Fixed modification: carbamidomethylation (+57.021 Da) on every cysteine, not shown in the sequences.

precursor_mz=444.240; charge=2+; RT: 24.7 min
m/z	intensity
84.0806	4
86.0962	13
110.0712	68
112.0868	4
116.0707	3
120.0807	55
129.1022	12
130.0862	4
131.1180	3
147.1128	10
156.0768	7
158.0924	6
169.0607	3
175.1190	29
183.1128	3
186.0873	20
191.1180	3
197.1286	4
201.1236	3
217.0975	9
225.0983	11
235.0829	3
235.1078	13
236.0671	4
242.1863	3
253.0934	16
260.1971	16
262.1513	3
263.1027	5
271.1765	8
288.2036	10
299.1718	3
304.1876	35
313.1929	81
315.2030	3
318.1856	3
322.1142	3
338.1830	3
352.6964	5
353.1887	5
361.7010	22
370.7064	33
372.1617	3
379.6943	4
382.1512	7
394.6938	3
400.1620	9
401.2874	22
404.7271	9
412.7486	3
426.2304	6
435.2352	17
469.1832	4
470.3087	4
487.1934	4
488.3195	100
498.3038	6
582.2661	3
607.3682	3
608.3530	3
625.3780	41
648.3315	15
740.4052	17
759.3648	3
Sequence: FDHSILR
How sure: 99%
Alternative assignments: none in contention
Modified residues: none; Share of listed intensity explained: 78%; Backbone bonds with an ion: 6 of 6; Measured neutral mass: 886.465 Da
What each peak is:
| m/z | ion |
|---|---|
| 488.3195 | y4 |
| 313.1929 | y5²⁺ |
| 110.0712 | imm. H |
| 120.0807 | imm. F |
| 625.3780 | y5 |
| 304.1876 | y5-H2O²⁺ |
| 370.7064 | y6²⁺ |
| 175.1190 | y1 |
| 401.2874 | y3 |
| 361.7010 | y6-H2O²⁺ |
| 740.4052 | y6 |
| 435.2352 | precursor-H2O²⁺ |
| 253.0934 | int DH |
| 235.1078 | a2 |
| 86.0962 | imm. L/I |
| 225.0983 | int HS |
| 288.2036 | y2 |
| 400.1620 | b3 |
| 271.1765 | y2-NH3 |
| 382.1512 | b3-H2O |
| 158.0924 | y1-NH3 |
| 263.1027 | b2 |
| 470.3087 | y4-H2O |
| 487.1934 | b4 |
| 469.1832 | b4-H2O |
| 112.0868 | imm. R-NH3 |
| 607.3682 | y5-H2O |
| 201.1236 | int SI |
| 582.2661 | b5-H2O |
| 608.3530 | y5-NH3 |
| 183.1128 | int SI-H2O |
| 338.1830 | int HSI |

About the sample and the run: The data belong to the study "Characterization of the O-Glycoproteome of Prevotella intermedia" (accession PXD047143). The sample analysed here came from Prevotella intermedia ATCC 25611 = DSM 20706. Sample details: strain: ATCC 25611. The peptides come from proteins digested with trypsin. The mass spectrometer was Orbitrap Fusion Lumos.